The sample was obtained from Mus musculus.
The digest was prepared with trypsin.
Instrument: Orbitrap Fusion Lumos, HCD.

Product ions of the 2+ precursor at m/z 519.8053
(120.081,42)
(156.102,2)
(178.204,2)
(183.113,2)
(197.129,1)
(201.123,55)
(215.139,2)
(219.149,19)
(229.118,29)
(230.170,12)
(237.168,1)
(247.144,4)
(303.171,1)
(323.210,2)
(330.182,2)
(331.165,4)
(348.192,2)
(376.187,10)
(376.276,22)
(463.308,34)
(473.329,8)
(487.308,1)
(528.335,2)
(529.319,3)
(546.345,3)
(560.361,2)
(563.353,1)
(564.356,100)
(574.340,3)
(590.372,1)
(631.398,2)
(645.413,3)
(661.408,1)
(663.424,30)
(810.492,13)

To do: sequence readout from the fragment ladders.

The precursor, m/z 519.8053 with charge state 2+, has neutral mass 1037.596 Da.

y series, read from the C-terminus, starting from water plus a proton (19.018):
y1 376.276: +357.258 = K(+229.16)
y2 463.308: +87.032 = S
y3 564.356: +101.048 = T
y4 663.424: +99.068 = V
y5 810.492: +147.068 = F
End of the y ladder to MH+: 228.11 = a mass that would fit D + L/I, or E + V, or M + P

The b ladder begins at 1.007 (a proton) and is read from the N-terminus:
b2 229.118: +228.111 = a mass that would fit D + L/I, or E + V, or M + P
b3 376.187: +147.069 = F

Together the steps give [228.111 Da]FVTSK[+229.1629], with each open stretch written as its mass.

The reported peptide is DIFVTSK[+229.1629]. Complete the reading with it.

228.111: DI, 228.111 by calculation
Its calculated mass is 1037.596 Da, and the precursor gives 1037.596.

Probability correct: 0.98
Matched peaks: 376.276 is y1, 463.308 is y2, 564.356 is y3, 663.424 is y4, 810.492 is y5, 229.118 is b2, 376.187 is b3, 546.345 is y3-H2O, 645.413 is y4-H2O, 323.210 is y4-H2O++, 201.123 is a2, 348.192 is a3, 219.149 is int FV-CO, 247.144 is int FV, 120.081 is F immonium, 230.170 is intact tag